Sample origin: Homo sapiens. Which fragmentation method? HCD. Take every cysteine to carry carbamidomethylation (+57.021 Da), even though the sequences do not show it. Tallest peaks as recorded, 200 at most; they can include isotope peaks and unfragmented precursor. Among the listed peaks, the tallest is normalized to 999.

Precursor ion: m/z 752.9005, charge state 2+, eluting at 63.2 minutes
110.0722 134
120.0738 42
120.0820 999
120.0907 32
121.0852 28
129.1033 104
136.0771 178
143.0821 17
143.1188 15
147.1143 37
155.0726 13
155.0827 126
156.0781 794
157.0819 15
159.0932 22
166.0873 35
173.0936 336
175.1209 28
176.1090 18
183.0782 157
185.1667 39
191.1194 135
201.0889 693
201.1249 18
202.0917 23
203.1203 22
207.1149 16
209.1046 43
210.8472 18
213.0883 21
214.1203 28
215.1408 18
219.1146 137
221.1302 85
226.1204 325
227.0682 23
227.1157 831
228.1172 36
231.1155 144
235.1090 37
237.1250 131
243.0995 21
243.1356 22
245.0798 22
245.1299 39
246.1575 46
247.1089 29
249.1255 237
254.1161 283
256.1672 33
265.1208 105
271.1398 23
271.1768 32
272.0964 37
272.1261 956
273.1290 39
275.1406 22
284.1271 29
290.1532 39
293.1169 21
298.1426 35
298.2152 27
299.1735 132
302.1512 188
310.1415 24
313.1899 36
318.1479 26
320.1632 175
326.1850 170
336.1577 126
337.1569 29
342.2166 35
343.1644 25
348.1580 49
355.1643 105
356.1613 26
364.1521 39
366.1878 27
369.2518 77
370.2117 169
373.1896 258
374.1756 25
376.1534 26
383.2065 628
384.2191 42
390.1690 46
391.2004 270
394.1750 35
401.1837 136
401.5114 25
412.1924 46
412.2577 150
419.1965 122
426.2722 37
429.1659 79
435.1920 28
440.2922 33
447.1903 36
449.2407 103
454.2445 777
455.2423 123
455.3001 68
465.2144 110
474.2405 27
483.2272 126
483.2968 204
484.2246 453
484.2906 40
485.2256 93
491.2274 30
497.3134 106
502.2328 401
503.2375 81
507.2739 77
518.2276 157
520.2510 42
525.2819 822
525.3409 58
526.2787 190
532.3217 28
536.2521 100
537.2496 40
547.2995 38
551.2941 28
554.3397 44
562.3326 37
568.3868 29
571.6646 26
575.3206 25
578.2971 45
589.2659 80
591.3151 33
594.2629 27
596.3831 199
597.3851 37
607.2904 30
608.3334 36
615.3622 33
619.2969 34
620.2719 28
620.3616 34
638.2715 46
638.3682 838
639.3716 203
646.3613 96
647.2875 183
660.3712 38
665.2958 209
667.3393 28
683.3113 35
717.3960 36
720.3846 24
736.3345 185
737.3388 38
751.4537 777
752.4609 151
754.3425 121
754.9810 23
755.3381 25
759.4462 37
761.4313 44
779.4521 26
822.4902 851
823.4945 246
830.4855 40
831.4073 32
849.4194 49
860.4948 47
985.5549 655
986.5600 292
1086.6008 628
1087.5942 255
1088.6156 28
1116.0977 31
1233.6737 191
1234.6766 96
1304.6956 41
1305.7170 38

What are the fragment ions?
* 156.0781 = y1+ +H
* 227.1157 = y2+ +A
* 326.1850 = y3+ +V
* 383.2065 = y4+ +G
* 454.2445 = y5+ +A
* 525.2819 = y6+ +A
* 638.3682 = y7+ +I
* 822.4902 = y9+ +AI
* 985.5549 = y10+ +Y
* 1086.6008 = y11+ +T
* 1233.6737 = y12+ +F
* 201.0889 = b2+ +EA
* 272.1261 = b3+ +A
* 419.1965 = b4+ +F
* 683.3113 = b6+ +TY
* 209.1046 = y2-H2O+
* 608.3334 = y12-H2O++
* 183.0782 = b2-H2O+
* 254.1161 = b3-H2O+
* 401.1837 = b4-H2O+
* 502.2328 = b5-H2O+
* 665.2958 = b6-H2O+
* 736.3345 = b7-H2O+
* 849.4194 = b8-H2O+
* 173.0936 = a2+
* 391.2004 = a4+
* 143.0821 = AA internal
* 191.1194 = AF-CO internal
* 207.1149 = YA-CO internal
* 219.1146 = AF internal
* 221.1302 = FT-CO internal
* 231.1155 = FT-H2O internal
* 235.1090 = YA internal
* 237.1250 = TY-CO internal
* 247.1089 = TY-H2O internal
* 249.1255 = FT internal
* 256.1672 = IAA internal
* 265.1208 = TY internal
* 290.1532 = AAF internal
* 298.2152 = AII internal
* 299.1735 = AAGV internal
* 302.1512 = AFT-H2O internal
* 313.1899 = IAAG internal
* 318.1479 = TYA-H2O internal
* 320.1632 = AFT internal
* 336.1577 = TYA internal
* 369.2518 = AIIA internal
* 412.1924 = FTY internal
* 449.2407 = TYAI internal
* 483.2272 = AFTY internal
* 110.0722 = imm(H)
* 120.0820 = imm(F)
* 136.0771 = imm(Y)
* 121.0852 = imm(F) isotope
* 157.0819 = y1+ isotope
* 202.0917 = b2+ isotope
* 228.1172 = y2+ isotope
* 273.1290 = b3+ isotope
* 503.2375 = b5-H2O+ isotope
* 639.3716 = y7+ isotope
* 737.3388 = b7-H2O+ isotope
* 823.4945 = y9+ isotope
* 986.5600 = y10+ isotope
* 1234.6766 = y12+ isotope

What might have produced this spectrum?
  EAAFTYAIIAAGVAH, 99%